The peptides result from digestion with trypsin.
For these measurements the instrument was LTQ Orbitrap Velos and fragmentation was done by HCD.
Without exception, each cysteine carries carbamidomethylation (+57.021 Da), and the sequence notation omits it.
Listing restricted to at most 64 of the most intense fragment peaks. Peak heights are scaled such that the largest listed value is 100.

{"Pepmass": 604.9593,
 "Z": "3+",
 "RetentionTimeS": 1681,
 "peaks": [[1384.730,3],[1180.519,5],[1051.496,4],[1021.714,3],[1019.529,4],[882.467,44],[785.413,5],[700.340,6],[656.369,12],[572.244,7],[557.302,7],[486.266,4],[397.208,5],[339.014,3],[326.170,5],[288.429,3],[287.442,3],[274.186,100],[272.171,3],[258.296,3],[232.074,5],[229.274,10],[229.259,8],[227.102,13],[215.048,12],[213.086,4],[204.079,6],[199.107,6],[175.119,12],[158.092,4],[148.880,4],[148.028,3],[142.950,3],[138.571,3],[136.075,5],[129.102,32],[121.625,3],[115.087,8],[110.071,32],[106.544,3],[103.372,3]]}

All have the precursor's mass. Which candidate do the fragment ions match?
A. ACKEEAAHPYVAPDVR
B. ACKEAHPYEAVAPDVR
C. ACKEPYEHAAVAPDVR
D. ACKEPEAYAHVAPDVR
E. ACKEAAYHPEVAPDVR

Choice E, ACKEAAYHPEVAPDVR. The matched b and y ions number 6 for A, 7 for B, 6 for C, 6 for D and 9 for E.

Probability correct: 99%
Peaks accounted for: {"y2": 274.19, "y8": 882.47, "Imm-H": 110.07, "internal-PE": 227.10, "y1": 175.12, "y6": 656.37, "y5": 557.30, "internal-PE-CO": 199.11, "a2": 204.08, "internal-PEV": 326.17, "internal-PEVA": 397.21, "b2": 232.07, "y7": 785.41, "Imm-Y": 136.08, "y4": 486.27, "internal-PD": 213.09, "y1-NH3": 158.09, "y9": 1019.53}